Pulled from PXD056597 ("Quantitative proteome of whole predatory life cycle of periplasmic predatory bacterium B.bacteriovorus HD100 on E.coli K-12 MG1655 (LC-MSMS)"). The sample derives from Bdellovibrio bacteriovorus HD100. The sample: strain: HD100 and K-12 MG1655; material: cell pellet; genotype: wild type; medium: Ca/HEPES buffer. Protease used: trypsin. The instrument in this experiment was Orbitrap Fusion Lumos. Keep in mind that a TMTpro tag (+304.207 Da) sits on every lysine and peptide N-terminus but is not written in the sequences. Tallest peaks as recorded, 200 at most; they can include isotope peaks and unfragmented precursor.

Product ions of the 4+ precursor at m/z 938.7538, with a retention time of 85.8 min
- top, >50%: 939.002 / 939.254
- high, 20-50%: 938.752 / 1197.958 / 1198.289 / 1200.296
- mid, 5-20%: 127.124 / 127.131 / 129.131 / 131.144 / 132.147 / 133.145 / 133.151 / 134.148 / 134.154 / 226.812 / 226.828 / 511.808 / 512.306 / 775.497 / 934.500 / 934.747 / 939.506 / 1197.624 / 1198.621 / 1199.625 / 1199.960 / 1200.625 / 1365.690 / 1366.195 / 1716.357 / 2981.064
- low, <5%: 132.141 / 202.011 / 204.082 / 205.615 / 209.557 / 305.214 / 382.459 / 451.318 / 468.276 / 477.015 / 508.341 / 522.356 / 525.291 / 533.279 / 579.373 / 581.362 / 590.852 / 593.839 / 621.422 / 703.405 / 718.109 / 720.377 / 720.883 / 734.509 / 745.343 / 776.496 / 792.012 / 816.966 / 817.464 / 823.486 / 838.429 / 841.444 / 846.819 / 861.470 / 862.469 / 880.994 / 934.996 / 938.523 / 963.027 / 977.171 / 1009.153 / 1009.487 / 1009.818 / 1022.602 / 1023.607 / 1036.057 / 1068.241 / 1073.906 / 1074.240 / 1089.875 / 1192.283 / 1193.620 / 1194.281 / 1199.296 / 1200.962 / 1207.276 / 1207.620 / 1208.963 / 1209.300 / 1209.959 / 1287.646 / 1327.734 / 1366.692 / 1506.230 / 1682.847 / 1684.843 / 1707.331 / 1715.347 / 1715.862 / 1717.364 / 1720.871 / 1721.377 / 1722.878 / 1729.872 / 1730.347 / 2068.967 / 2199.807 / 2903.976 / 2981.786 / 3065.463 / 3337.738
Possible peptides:
  YILESIRPEINQYFIESNTDGKPFNR (prob. 90%)
Mods: only the fixed ones | Theoretical neutral mass: 3750.9867 Da | Matched intensity: 55% | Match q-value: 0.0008 | From protein: Glutamate synthase (glt, Q6MKY5) | Position in protein: 79-104 | Precursor neutral mass: 3750.986 Da | Residues whose order the peaks leave open: L3-E4, S5-E9, I10-N11, Y13-F14, I15-E16, S17-D20, G21-K22, P23-R26
Fragment matches:
- 127.124: reporter ion
- 127.131: reporter ion
- 129.131: reporter ion
- 131.144: reporter ion
- 132.141: reporter ion
- 132.147: reporter ion
- 133.145: reporter ion
- 133.151: reporter ion
- 134.148: reporter ion
- 134.154: reporter ion
- 305.214: whole tag
- 468.276: b_1
- 511.808: y_6^2+
- 512.306: y_6^2+ isotope
- 533.279: y_4
- 581.362: b_2
- 703.405: b_9^2+
- 720.377: y_10^2+
- 720.883: y_10^2+ isotope
- 816.966: b_11^2+
- 817.464: b_11^2+ isotope
- 823.486: b_4
- 841.444: y_12^2+
- 880.994: b_12^2+
- 934.500: parent-NH3^4+
- 934.747: parent-NH3^4+ isotope
- 934.996: parent-NH3^4+ 2nd isotope
- 938.752: parent^4+
- 939.002: parent^4+ isotope
- 939.254: parent^4+ 2nd isotope
- 939.506: parent^4+ 3rd isotope
- 977.171: y_22^3+
- 1022.602: y_6
- 1023.607: y_6 isotope
- 1036.057: b_14^2+
- 1073.906: b_22^3+
- 1074.240: b_22^3+ isotope
- 1365.690: b_20^2+
- 1366.195: b_20^2+ isotope
- 1366.692: b_20^2+ 2nd isotope